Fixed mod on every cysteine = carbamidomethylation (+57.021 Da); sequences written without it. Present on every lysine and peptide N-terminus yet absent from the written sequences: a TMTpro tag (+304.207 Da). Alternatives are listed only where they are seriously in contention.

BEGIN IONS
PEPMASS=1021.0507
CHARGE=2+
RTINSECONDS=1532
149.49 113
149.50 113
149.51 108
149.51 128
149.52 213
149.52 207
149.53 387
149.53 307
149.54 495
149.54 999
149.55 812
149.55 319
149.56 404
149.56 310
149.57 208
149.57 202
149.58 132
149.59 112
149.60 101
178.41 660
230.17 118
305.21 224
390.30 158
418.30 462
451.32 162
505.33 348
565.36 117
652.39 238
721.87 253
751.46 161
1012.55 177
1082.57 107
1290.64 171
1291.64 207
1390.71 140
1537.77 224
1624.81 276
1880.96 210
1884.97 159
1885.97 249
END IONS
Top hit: ISPVEESEDVSNK
Conf.: 0.99
Next best: none close
Elemental formula: C75[13C]14H147N17[15N]4O32; Intensity explained: 24%; Bonds covered: 7 of 12; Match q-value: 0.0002; Protein: Syndecan-4 (SDC4, P31431); Organism: Homo sapiens; Order taken from the database: P3-E6, S7-D9
Labelled peaks: 305.21 intact tag; 390.30 a1; 418.30 b1; 451.32 y1; 505.33 b2; 565.36 y2; 652.39 y3; 751.46 y4; 1012.55 parent-17(2+); 1082.57 y7; 1290.64 b9; 1291.64 b9 13C

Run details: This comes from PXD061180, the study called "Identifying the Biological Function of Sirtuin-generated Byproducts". This one is from Homo sapiens. For digestion, trypsin was used. Fragmentation was carried out by HCD, with Orbitrap Fusion Lumos as the instrument.